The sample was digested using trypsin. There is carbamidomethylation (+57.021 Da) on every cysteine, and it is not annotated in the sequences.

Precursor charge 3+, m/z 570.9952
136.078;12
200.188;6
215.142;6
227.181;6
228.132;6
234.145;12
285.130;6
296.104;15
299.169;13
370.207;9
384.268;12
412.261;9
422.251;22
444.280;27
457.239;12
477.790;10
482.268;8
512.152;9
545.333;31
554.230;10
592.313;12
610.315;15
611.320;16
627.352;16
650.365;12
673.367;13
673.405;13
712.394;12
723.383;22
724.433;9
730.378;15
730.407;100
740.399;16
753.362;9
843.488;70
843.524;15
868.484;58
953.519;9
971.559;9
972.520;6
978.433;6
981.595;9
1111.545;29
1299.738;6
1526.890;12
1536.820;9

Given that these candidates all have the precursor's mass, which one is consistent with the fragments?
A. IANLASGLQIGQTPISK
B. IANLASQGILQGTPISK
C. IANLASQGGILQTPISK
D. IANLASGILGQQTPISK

Which one? A, IANLASGLQIGQTPISK. b and y ions that find a matching peak: 13 for A, 11 for B, 7 for C and 9 for D.

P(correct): 99%
Annotated peaks: y2 at 234.15; b3 at 299.17; ANLA internal at 370.21; b4 at 412.26; y8^2+ at 422.25; y4 at 444.28; y5 at 545.33; b7-NH3 at 610.32; b7 at 627.35; y13^2+ at 650.37; y7-H2O at 712.39; y7 at 730.41; y8 at 843.49; b9 at 868.48; y9 at 971.56; y13 at 1299.74